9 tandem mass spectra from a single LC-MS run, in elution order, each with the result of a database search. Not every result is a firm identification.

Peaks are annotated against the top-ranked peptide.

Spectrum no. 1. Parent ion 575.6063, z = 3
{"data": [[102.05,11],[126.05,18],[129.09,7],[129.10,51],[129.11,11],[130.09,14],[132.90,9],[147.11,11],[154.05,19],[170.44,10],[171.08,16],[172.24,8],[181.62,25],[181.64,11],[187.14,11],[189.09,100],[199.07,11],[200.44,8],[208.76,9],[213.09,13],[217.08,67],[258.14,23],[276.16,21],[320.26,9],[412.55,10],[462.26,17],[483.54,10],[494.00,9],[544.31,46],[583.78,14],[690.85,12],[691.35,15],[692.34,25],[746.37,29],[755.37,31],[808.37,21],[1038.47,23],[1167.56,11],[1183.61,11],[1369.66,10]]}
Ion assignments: no assignments
Candidates, best first: none found
Precursor neutral mass: 1723.797 Da

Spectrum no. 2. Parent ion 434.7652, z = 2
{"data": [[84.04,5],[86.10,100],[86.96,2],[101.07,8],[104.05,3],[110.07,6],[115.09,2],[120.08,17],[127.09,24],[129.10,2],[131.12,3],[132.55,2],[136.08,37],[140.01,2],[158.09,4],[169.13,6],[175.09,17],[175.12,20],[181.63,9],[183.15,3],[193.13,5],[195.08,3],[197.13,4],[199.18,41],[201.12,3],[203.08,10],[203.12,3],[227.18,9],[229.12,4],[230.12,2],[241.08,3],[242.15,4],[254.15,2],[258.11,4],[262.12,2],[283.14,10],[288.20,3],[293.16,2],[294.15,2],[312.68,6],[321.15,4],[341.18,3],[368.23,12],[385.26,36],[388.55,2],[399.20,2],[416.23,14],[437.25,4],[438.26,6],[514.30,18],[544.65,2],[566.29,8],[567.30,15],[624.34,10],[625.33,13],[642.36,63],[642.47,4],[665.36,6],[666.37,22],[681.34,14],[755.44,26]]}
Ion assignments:
y(1): 175.12
y(2): 288.20
y(3): 385.26
y(4): 514.30
y(5): 642.36
y(6): 755.44
b(2): 227.18
y(1)-NH3: 158.09
y(3)-NH3: 368.23
y(5)-H2O: 624.34
y(5)-NH3: 625.33
y(5)-H2O^2: 312.68
a(2): 199.18
internal QE-CO: 230.12
internal LQ: 242.15
internal QE: 258.11
imm. E-H2O: 84.04
imm. L/I: 86.10
imm. Q: 101.07
Candidates, best first:
#1 ILQEPIR | probable
Theoretical neutral mass: 867.5178 Da; Backbone bonds with an ion: 6 of 6; Precursor neutral mass: 867.516 Da; Residues whose order the peaks leave open: none

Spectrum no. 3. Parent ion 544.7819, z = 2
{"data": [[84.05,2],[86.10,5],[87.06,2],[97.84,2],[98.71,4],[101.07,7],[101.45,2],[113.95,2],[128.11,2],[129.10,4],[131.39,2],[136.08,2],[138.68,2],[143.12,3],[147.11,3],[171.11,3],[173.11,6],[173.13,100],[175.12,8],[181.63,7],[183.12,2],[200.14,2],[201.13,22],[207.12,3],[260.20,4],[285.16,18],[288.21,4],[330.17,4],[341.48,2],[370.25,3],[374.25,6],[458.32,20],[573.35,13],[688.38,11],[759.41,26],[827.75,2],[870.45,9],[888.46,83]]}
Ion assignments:
y(1): 175.12
y(2): 288.21
y(7): 759.41
y(8): 888.46
b(2): 201.13
b(3): 330.17
y(8)-H2O: 870.45
b(2)-H2O: 183.12
a(2): 173.13
imm. E-H2O: 84.05
imm. L/I: 86.10
Candidates, best first:
#1 SIEGTTPDIR | uncertain
Precursor neutral mass: 1087.549 Da

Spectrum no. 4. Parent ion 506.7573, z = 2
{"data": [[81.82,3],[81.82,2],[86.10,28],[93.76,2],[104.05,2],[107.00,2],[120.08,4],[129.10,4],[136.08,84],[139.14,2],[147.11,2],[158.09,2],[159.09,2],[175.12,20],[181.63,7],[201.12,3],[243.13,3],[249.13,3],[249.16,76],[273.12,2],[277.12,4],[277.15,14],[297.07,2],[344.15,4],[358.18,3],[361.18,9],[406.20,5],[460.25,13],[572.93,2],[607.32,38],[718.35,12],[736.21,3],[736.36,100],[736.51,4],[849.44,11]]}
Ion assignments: no assignments
Candidates, best first: none found
Precursor neutral mass: 1011.500 Da

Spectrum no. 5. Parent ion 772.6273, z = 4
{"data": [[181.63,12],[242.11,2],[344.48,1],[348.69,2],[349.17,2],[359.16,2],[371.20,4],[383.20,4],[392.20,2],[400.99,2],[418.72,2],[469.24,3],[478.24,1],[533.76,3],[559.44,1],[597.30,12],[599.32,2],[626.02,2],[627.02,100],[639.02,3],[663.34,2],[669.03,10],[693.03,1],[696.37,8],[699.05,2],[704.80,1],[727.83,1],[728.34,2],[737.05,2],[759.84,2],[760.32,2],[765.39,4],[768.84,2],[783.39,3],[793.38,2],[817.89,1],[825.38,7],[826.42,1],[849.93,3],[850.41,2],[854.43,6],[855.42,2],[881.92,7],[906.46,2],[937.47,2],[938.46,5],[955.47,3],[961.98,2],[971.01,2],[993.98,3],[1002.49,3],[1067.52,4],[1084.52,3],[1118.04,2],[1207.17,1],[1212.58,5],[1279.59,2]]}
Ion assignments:
y(3): 349.17
y(5): 599.32
y(11)^2: 704.80
y(12)^2: 768.84
y(13)^2: 825.38
y(14)^2: 881.92
y(15)^2: 938.46
y(16)^2: 1002.49
b(3): 371.20
b(5): 597.30
b(6): 696.37
b(6)^2: 348.69
b(7): 783.39
b(7)^2: 392.20
b(8): 854.43
b(9): 955.47
b(9)^2: 478.24
b(10): 1084.52
b(11): 1212.58
b(12)^2: 663.34
y(12)-H2O^2: 759.84
y(12)-NH3^2: 760.32
y(13)-CH4SO^2: 793.38
y(15)-CH4SO^2: 906.46
y(16)-NH3^2: 993.98
b(7)-H2O: 765.39
b(7)-H2O^2: 383.20
b(8)-H2O^2: 418.72
b(9)-H2O: 937.47
b(9)-H2O^2: 469.24
b(10)-NH3: 1067.52
b(10)-H2O^2: 533.76
internal TEQ: 359.16
Candidates, best first:
#1 RDVPEVSATEQIILQEKEM(ox)M(ox)EHLSDK | secure
Theoretical neutral mass: 3086.4900 Da; Backbone bonds with an ion: 14 of 25; Protein's organism: Arabidopsis thaliana; Precursor neutral mass: 3086.480 Da; Residues whose order the peaks leave open: R1-V3, P4-E5, E16-E21, H22-L23, S24-K26

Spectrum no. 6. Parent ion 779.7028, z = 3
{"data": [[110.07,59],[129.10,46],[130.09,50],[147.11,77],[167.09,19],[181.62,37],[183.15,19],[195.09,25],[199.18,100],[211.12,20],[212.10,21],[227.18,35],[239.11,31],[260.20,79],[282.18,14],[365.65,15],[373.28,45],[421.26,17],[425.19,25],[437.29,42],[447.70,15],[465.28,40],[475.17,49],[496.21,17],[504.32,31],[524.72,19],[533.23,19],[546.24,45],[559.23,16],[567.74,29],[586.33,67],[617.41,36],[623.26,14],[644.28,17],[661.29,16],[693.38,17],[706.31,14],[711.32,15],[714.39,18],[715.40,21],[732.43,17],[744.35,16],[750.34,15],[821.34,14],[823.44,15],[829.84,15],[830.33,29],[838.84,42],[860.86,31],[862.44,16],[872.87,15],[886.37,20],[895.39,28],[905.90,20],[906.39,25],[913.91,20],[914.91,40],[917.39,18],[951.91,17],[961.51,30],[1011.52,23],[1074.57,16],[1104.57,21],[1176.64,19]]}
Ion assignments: no assignments
Candidates, best first: unassigned
Precursor neutral mass: 2336.087 Da

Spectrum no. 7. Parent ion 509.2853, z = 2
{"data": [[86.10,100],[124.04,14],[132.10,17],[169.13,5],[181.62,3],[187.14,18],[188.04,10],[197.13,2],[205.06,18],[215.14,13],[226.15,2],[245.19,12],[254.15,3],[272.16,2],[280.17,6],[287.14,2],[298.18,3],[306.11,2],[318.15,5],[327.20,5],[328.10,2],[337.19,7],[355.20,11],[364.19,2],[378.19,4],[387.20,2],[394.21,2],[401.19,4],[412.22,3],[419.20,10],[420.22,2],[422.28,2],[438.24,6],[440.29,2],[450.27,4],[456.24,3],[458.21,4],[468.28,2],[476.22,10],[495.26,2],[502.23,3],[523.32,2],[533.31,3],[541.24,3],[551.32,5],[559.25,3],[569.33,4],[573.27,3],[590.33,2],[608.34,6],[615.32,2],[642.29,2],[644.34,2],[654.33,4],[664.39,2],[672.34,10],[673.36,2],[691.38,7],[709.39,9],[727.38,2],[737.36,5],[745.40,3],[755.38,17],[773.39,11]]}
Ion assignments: no assignments
Candidates, best first: no peptide assigned
Precursor neutral mass: 1016.556 Da

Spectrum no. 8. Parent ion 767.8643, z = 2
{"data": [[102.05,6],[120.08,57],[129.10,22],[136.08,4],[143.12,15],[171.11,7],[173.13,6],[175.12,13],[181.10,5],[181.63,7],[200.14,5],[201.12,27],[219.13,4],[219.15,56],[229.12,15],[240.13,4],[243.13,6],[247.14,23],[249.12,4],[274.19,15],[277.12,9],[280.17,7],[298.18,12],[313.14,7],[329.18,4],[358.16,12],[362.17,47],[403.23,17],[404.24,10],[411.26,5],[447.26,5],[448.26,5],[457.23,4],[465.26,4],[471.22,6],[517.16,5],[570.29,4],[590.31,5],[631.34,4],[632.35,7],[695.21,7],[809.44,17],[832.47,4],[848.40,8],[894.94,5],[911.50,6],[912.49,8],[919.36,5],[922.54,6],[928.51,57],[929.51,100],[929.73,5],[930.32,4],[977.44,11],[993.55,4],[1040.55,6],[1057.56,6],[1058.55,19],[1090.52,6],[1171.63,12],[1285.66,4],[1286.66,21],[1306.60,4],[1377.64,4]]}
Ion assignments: no assignments
Candidates, best first: unassigned
Precursor neutral mass: 1533.714 Da

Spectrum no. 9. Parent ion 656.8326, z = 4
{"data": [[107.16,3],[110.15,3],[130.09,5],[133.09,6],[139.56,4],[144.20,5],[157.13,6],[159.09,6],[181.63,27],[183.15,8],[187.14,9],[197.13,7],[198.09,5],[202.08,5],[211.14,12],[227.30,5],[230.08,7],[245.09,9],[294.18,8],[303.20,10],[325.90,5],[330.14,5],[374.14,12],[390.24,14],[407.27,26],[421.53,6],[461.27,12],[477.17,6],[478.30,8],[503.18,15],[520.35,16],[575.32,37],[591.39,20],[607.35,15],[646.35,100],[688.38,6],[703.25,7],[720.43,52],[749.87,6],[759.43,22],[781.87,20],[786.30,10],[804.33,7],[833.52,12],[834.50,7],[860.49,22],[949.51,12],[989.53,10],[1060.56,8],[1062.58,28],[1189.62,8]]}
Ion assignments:
y(3): 303.20
y(4): 390.24
y(5): 461.27
y(6): 575.32
y(7): 646.35
y(8): 759.43
y(9): 860.49
y(10): 989.53
y(11): 1060.56
y(12): 1189.62
y(15)^2: 781.87
b(2): 211.14
b(4): 407.27
b(5): 520.35
b(6): 591.39
b(7): 720.43
b(8): 833.52
b(10): 1062.58
y(1)-NH3: 130.09
y(15)-CH4SO^2: 749.87
a(2): 183.15
internal PV: 197.13
internal ND-CO: 202.08
internal ND: 230.08
internal PM(ox): 245.09
internal PPV: 294.18
internal NASG: 330.14
internal PM(ox)E: 374.14
internal PPVLA: 478.30
internal PM(ox)EE: 503.18
internal PPVLAE: 607.35
Candidates, best first:
#1 IPPVLAELNDPM(ox)EEAETIANASGVK | secure
Theoretical neutral mass: 2623.3051 Da; Backbone bonds with an ion: 17 of 24; Precursor neutral mass: 2623.301 Da; Residues whose order the peaks leave open: I1-P2, P3-V4, N9-D10, P11-E13, G23-K25

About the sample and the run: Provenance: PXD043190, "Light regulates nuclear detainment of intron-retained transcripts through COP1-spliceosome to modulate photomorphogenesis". The sample material stems from Arabidopsis thaliana. Sample conditions: genotype: DCS2 overexpression (YFP tag); treatment: immunoprecipitation bait DCS2 (YFP tag). enzyme=trypsin. MS2 spectra: HCD, acquired on Orbitrap Fusion.